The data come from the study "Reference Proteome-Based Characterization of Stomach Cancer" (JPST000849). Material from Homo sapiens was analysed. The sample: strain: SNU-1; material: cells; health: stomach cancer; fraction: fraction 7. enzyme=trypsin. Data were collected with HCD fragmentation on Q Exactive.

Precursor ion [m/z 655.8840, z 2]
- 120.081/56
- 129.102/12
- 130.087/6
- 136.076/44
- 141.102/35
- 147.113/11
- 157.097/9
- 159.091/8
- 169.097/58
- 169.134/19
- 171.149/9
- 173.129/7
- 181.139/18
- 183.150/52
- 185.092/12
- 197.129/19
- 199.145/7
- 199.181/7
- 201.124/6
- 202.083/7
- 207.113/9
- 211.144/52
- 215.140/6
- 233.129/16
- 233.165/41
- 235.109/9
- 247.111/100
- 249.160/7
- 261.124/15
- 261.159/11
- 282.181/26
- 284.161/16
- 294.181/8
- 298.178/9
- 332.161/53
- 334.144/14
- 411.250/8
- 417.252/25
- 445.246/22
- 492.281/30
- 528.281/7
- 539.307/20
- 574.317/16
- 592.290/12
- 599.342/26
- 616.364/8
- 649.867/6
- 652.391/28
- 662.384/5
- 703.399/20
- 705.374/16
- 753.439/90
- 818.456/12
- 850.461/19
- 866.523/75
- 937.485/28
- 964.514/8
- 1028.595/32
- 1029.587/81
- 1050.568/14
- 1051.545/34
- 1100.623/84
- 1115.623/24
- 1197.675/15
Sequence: LPAYLTIQMVR[Label:13C(6)] (confident)
Modifications: a heavy SILAC label on R11
Elemental formula: C54[13C]6H101N15O15S
Precursor mass error: +0.8 ppm
Intensity explained: 55%
Bonds covered: 9 of 10
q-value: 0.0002
Taxon: Homo sapiens
Observed mass: 1309.753 Da
Marked peaks: 753.439 y6 | 1100.623 y9 | 1029.587 y8 | 866.523 y7 | 169.097 int PA | 332.161 int PAY | 183.150 a2 | 211.144 b2 | 136.076 imm Y | 141.102 int PA-CO | 652.391 y5 | 282.181 b3 | 599.342 y10 2+ | 417.252 a4 | 445.246 b4 | 539.307 y4 | 197.129 int LT-H2O | 181.139 y1 | 1197.675 y10 | 235.109 int AY | 207.113 int AY-CO | 411.250 y3 | 215.140 int LT